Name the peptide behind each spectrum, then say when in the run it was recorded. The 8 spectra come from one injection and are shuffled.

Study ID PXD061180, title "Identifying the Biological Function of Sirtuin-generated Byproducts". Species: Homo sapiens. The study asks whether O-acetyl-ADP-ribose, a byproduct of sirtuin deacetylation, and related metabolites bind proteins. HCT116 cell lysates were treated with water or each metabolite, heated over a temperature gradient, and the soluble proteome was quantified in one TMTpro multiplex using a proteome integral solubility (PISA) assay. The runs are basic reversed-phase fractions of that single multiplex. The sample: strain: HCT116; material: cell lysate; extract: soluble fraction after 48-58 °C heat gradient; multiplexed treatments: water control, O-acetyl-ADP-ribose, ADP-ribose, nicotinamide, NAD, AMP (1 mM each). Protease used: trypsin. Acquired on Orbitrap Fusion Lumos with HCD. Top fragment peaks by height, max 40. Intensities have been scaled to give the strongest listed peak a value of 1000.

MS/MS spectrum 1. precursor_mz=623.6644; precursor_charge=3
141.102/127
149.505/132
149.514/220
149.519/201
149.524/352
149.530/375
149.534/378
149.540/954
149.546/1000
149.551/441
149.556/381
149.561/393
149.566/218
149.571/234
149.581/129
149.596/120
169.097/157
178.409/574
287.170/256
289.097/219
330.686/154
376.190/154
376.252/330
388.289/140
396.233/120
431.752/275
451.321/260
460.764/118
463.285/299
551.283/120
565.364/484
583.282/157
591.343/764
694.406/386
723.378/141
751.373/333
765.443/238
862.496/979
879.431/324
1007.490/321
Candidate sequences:
1) (+304.21)-ASQC(+57.02)QQPAENK(+304.21) [99%]
Fragment annotation:
141.102/127 n/a
149.505/132 n/a
149.514/220 n/a
149.519/201 n/a
149.524/352 n/a
149.530/375 n/a
149.534/378 n/a
149.540/954 n/a
149.546/1000 n/a
149.551/441 n/a
149.556/381 n/a
149.561/393 n/a
149.566/218 n/a
149.571/234 n/a
149.581/129 n/a
149.596/120 n/a
169.097/157 n/a
178.409/574 n/a
287.170/256 n/a
289.097/219 n/a
330.686/154 n/a
376.190/154 n/a
376.252/330 b1
388.289/140 n/a
396.233/120 n/a
431.752/275 y5 2+
451.321/260 y1
460.764/118 n/a
463.285/299 b2
551.283/120 n/a
565.364/484 y2
583.282/157 n/a
591.343/764 b3
694.406/386 y3
723.378/141 a4
751.373/333 b4
765.443/238 y4
862.496/979 y5
879.431/324 b5
1007.490/321 b6
Retention time: 10.2 min

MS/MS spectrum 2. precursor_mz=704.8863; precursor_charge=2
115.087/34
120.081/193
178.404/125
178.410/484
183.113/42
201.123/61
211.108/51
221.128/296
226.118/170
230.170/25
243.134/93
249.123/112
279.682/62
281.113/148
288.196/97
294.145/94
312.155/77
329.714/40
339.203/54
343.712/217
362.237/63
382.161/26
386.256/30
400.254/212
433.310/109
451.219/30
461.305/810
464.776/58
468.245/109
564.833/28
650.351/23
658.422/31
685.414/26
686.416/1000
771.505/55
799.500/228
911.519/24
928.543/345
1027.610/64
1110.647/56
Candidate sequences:
1) (+304.21)-GVPQIEVTFD [99%]
Fragment annotation:
115.087/34 n/a
120.081/193 immonium F
178.404/125 n/a
178.410/484 n/a
183.113/42 internal VT-H2O
201.123/61 internal VT
211.108/51 n/a
221.128/296 internal TF-CO
226.118/170 internal PQ
230.170/25 n/a
243.134/93 internal IE
249.123/112 internal TF
279.682/62 n/a
281.113/148 y2
288.196/97 n/a
294.145/94 n/a
312.155/77 n/a
329.714/40 n/a
339.203/54 internal PQI
343.712/217 n/a
362.237/63 b1
382.161/26 y3
386.256/30 n/a
400.254/212 n/a
433.310/109 a2
451.219/30 n/a
461.305/810 b2
464.776/58 n/a
468.245/109 internal PQIE
564.833/28 n/a
650.351/23 n/a
658.422/31 a4
685.414/26 n/a
686.416/1000 b4
771.505/55 a5
799.500/228 b5
911.519/24 b6-NH3
928.543/345 b6
1027.610/64 b7
1110.647/56 b8-H2O
Retention time: 72.7 min

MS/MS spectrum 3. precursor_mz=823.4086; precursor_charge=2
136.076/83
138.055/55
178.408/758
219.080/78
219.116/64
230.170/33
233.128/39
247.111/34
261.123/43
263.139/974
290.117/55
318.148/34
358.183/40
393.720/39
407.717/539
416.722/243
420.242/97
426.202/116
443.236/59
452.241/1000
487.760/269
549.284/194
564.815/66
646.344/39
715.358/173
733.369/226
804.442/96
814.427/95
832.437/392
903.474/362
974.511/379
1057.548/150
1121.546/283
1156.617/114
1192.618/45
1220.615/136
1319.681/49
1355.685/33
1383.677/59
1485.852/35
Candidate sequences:
1) (+304.21)-DEPSVAAM(+15.99)VYPF [99%]
Fragment annotation:
136.076/83 immonium Y
138.055/55 n/a
178.408/758 n/a
219.080/78 internal AM(+15.99)
219.116/64 internal M(+15.99)V-CO
230.170/33 n/a
233.128/39 internal YP-CO
247.111/34 internal M(+15.99)V
261.123/43 internal YP
263.139/974 y2
290.117/55 internal AAM(+15.99)
318.148/34 internal AM(+15.99)V
358.183/40 n/a
393.720/39 n/a
407.717/539 n/a
416.722/243 n/a
420.242/97 b1
426.202/116 y3
443.236/59 n/a
452.241/1000 n/a
487.760/269 n/a
549.284/194 b2
564.815/66 n/a
646.344/39 n/a
715.358/173 b4-H2O
733.369/226 b4
804.442/96 a5
814.427/95 b5-H2O
832.437/392 b5
903.474/362 b6
974.511/379 b7
1057.548/150 b8-CH4SO
1121.546/283 b8
1156.617/114 b9-CH4SO
1192.618/45 a9
1220.615/136 b9
1319.681/49 b10-CH4SO
1355.685/33 a10
1383.677/59 b10
1485.852/35 n/a
Retention time: 69.7 min

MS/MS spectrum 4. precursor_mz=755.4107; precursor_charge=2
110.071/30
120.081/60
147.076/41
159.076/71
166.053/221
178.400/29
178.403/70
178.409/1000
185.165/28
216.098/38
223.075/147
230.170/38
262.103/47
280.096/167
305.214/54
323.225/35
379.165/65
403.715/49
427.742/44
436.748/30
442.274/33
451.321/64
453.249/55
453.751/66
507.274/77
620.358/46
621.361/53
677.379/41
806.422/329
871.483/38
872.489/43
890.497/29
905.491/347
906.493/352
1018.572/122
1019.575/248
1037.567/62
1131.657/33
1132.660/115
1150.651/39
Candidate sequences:
1) (+304.21)-SDIGEVILVGGM(+15.99) [99%]
Fragment annotation:
110.071/30 n/a
120.081/60 n/a
147.076/41 n/a
159.076/71 y2-CH4SO
166.053/221 y1
178.400/29 n/a
178.403/70 n/a
178.409/1000 n/a
185.165/28 n/a
216.098/38 y3-CH4SO
223.075/147 y2
230.170/38 n/a
262.103/47 n/a
280.096/167 y3
305.214/54 intact tag
323.225/35 n/a
379.165/65 y4
403.715/49 n/a
427.742/44 n/a
436.748/30 n/a
442.274/33 n/a
451.321/64 n/a
453.249/55 n/a
453.751/66 n/a
507.274/77 b2
620.358/46 b3
621.361/53 n/a
677.379/41 b4
806.422/329 b5
871.483/38 n/a
872.489/43 n/a
890.497/29 n/a
905.491/347 b6
906.493/352 b6 M+1
1018.572/122 b7
1019.575/248 n/a
1037.567/62 n/a
1131.657/33 b8
1132.660/115 n/a
1150.651/39 n/a
Retention time: 69.8 min

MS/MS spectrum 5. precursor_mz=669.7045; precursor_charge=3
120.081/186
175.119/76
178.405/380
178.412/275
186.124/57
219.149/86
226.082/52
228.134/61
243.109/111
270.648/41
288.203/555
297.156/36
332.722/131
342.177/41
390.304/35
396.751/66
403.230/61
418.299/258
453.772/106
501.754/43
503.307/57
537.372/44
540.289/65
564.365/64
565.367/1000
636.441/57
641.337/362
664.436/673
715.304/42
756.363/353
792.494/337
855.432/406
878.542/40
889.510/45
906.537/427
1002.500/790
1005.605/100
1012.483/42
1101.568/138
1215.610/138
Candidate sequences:
1) (+304.21)-LFVQNVFVDTHDLR [99%]
Fragment annotation:
120.081/186 immonium F
175.119/76 y1
178.405/380 n/a
178.412/275 n/a
186.124/57 n/a
219.149/86 n/a
226.082/52 n/a
228.134/61 internal VQ
243.109/111 internal QN
270.648/41 y4 2+
288.203/555 y2
297.156/36 n/a
332.722/131 n/a
342.177/41 internal VQN
390.304/35 a1
396.751/66 n/a
403.230/61 y3
418.299/258 b1
453.772/106 n/a
501.754/43 y8 2+
503.307/57 n/a
537.372/44 a2
540.289/65 y4
564.365/64 n/a
565.367/1000 b2
636.441/57 a3
641.337/362 y5
664.436/673 b3
715.304/42 n/a
756.363/353 y6
792.494/337 b4
855.432/406 y7
878.542/40 a5
889.510/45 b5-NH3
906.537/427 b5
1002.500/790 y8
1005.605/100 b6
1012.483/42 n/a
1101.568/138 y9
1215.610/138 y10
Retention time: 80.1 min

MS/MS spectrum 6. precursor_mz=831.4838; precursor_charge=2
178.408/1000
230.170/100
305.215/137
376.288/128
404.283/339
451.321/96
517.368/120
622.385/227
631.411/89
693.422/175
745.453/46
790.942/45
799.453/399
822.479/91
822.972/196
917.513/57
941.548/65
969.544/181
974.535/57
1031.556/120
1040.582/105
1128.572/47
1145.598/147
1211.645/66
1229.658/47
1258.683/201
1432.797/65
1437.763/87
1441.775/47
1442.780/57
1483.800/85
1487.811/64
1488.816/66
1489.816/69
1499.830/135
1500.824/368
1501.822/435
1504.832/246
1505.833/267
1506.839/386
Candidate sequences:
1) (+304.21)-VINGGSHAGNK(+304.21) [99%]
Fragment annotation:
178.408/1000 n/a
230.170/100 n/a
305.215/137 intact tag
376.288/128 a1
404.283/339 b1
451.321/96 y1
517.368/120 b2
622.385/227 y3
631.411/89 b3
693.422/175 y4
745.453/46 b5
790.942/45 n/a
799.453/399 n/a
822.479/91 p-H2O 2+
822.972/196 p-NH3 2+
917.513/57 y6
941.548/65 a7
969.544/181 b7
974.535/57 y7
1031.556/120 y8
1040.582/105 b8
1128.572/47 y9-NH3
1145.598/147 y9
1211.645/66 b10
1229.658/47 n/a
1258.683/201 y10
1432.797/65 n/a
1437.763/87 n/a
1441.775/47 n/a
1442.780/57 n/a
1483.800/85 n/a
1487.811/64 n/a
1488.816/66 n/a
1489.816/69 n/a
1499.830/135 n/a
1500.824/368 n/a
1501.822/435 n/a
1504.832/246 n/a
1505.833/267 n/a
1506.839/386 n/a
Retention time: 10.9 min

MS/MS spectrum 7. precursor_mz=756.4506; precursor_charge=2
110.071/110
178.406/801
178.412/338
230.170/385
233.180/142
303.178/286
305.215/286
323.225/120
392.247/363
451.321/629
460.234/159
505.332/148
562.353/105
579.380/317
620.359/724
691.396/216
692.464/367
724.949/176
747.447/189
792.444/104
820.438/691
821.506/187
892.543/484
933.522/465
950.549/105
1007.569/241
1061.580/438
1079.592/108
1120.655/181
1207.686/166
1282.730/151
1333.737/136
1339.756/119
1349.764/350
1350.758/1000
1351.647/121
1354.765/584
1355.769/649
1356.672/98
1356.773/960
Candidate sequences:
1) (+304.21)-SIDAELQK(+304.21) [98%]
Fragment annotation:
110.071/110 n/a
178.406/801 n/a
178.412/338 n/a
230.170/385 n/a
233.180/142 n/a
303.178/286 n/a
305.215/286 intact tag
323.225/120 n/a
392.247/363 b1
451.321/629 y1
460.234/159 n/a
505.332/148 b2
562.353/105 y2-NH3
579.380/317 y2
620.359/724 b3
691.396/216 b4
692.464/367 y3
724.949/176 n/a
747.447/189 p-H2O 2+
792.444/104 a5
820.438/691 b5
821.506/187 y4
892.543/484 y5
933.522/465 b6
950.549/105 n/a
1007.569/241 y6
1061.580/438 b7
1079.592/108 n/a
1120.655/181 y7
1207.686/166 n/a
1282.730/151 n/a
1333.737/136 n/a
1339.756/119 n/a
1349.764/350 n/a
1350.758/1000 n/a
1351.647/121 n/a
1354.765/584 n/a
1355.769/649 n/a
1356.672/98 n/a
1356.773/960 n/a
Retention time: 29.7 min

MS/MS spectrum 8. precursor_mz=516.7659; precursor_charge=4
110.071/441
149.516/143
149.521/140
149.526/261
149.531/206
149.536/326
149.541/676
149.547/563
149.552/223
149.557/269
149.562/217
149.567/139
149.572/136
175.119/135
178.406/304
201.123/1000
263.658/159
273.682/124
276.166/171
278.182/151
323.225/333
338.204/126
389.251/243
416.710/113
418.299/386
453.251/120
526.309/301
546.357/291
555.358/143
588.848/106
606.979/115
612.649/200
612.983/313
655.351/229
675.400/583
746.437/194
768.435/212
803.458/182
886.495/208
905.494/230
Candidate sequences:
1) (+304.21)-DLDTSDHAHLEHITR [98%]
Fragment annotation:
110.071/441 immonium H
149.516/143 n/a
149.521/140 n/a
149.526/261 n/a
149.531/206 n/a
149.536/326 n/a
149.541/676 n/a
149.547/563 n/a
149.552/223 n/a
149.557/269 n/a
149.562/217 n/a
149.567/139 n/a
149.572/136 n/a
175.119/135 y1
178.406/304 n/a
201.123/1000 n/a
263.658/159 y4 2+
273.682/124 n/a
276.166/171 y2
278.182/151 n/a
323.225/333 n/a
338.204/126 n/a
389.251/243 y3
416.710/113 n/a
418.299/386 n/a
453.251/120 y7 2+
526.309/301 y4
546.357/291 n/a
555.358/143 n/a
588.848/106 n/a
606.979/115 n/a
612.649/200 n/a
612.983/313 n/a
655.351/229 y5
675.400/583 n/a
746.437/194 n/a
768.435/212 y6
803.458/182 n/a
886.495/208 n/a
905.494/230 y7
Retention time: 27.4 min